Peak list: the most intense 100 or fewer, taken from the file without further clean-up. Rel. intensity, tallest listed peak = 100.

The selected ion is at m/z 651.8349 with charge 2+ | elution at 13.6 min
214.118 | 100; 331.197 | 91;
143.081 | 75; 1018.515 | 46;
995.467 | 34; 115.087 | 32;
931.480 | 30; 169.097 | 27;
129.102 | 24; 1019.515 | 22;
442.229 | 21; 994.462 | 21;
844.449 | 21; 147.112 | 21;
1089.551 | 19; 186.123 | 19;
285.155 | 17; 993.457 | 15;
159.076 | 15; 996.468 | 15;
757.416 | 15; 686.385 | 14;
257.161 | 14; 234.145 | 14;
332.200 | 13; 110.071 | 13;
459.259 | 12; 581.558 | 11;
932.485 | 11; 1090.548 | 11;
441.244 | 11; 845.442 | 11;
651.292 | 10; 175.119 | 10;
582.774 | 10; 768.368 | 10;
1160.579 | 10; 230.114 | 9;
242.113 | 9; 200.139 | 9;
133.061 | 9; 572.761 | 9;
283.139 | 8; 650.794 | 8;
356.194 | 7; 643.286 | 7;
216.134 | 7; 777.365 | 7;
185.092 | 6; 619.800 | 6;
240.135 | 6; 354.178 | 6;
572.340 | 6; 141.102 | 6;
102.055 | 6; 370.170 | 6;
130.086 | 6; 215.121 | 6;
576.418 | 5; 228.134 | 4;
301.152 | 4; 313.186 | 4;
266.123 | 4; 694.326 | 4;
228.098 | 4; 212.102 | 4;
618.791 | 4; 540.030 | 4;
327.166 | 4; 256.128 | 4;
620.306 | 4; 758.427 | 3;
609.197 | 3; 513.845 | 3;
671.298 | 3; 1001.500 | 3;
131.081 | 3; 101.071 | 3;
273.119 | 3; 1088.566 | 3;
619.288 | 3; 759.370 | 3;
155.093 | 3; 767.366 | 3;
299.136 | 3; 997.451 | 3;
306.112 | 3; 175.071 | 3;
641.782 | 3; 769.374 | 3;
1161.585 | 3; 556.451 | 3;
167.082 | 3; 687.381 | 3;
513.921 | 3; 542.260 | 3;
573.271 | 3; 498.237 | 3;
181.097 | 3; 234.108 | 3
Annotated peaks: 101.07 (imm(Q)), 115.09 (a2), 129.10 (y1-H2O), 130.09 (y1-NH3), 131.08 (internal AS-CO), 143.08 (b2), 147.11 (y1), 159.08 (internal AS), 167.08 (internal PS-H2O), 175.07 (internal SS), 185.09 (internal PS), 186.12 (a3), 200.14 (internal NI-CO), 212.10 (internal AAS-H2O), 214.12 (b3), 215.12 (b3 13C), 216.13 (y2-H2O), 228.13 (internal NI), 230.11 (internal AAS), 234.15 (y2), 257.16 (a4), 273.12 (internal SAN), 285.16 (b4), 301.15 (internal AAAS), 313.19 (y3-H2O), 331.20 (y3), 332.20 (y3 13C), 354.18 (b5-H2O), 356.19 (internal NIQ), 441.24 (y4-H2O), 442.23 (y4-NH3), 459.26 (y4), 572.34 (y5), 686.39 (y6), 757.42 (y7), 844.45 (y8), 931.48 (y9), 932.49 (y9 13C), 1018.52 (y10), 1019.52 (y10 13C), 1089.55 (y11), 1090.55 (y11 13C), 1160.58 (y12), 1161.59 (y12 13C)
Hits:
1. AAAASSSANIQPSK (0.99)
PTMs: none | Theoretical neutral mass: 1301.6575 Da | Precursor error: -1.8 ppm | Bonds covered: 12 of 13 | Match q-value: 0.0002 | Precursor neutral mass: 1301.655 Da

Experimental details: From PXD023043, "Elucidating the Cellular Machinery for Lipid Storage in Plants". The sample analysed here came from Nicotiana benthamiana. Sample conditions: material: leaf GFP affinity capture eluate; extract: GFP-Trap pull-down, in-gel trypsin digest. Proteins were proteolysed with trypsin. The instrument used was Q Exactive.